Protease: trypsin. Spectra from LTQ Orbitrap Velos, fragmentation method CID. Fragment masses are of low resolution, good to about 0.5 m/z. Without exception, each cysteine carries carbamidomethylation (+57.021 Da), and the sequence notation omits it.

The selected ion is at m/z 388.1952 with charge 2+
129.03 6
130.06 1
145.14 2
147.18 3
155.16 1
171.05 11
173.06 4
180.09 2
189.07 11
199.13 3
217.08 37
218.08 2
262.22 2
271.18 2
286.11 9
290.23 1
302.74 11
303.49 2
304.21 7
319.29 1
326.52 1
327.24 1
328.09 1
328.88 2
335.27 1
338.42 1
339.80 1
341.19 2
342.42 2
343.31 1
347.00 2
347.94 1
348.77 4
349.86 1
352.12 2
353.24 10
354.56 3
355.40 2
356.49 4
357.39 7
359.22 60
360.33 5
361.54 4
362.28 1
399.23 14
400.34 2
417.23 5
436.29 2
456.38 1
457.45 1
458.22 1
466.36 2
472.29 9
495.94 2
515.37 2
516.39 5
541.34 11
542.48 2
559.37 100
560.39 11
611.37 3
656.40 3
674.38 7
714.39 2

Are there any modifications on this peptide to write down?
No.

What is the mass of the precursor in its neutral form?
The m/z less the proton mass (1.00728), all multiplied by 2, is 774.376 Da.

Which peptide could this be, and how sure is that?
TDSIPDK
Assignment confidence: 99%

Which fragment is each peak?
| m/z | ion |
|---|---|
| 147.18 | y1 |
| 189.07 | a2 |
| 199.13 | b2-H2O |
| 217.08 | b2 |
| 262.22 | y2 |
| 286.11 | b3-H2O |
| 304.21 | b3 |
| 341.19 | y3-H2O |
| 359.22 | y3 |
| 360.33 | y3+i |
| 399.23 | b4-H2O |
| 400.34 | b4-H2O+i |
| 417.23 | b4 |
| 472.29 | y4 |
| 541.34 | y5-H2O |
| 542.48 | y5-H2O+i |
| 559.37 | y5 |
| 560.39 | y5+i |
| 611.37 | b6-H2O |
| 656.40 | y6-H2O |
| 674.38 | y6 |

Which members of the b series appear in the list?
b2, b3 and b4.

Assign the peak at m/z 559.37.
The ion y5 gives the peak at m/z 559.37; it corresponds to the last 5 residues (SIPDK), charge 1+.

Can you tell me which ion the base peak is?
The peak at m/z 559.37 belongs to y5, i.e. the last 5 residues (SIPDK), charge 1+.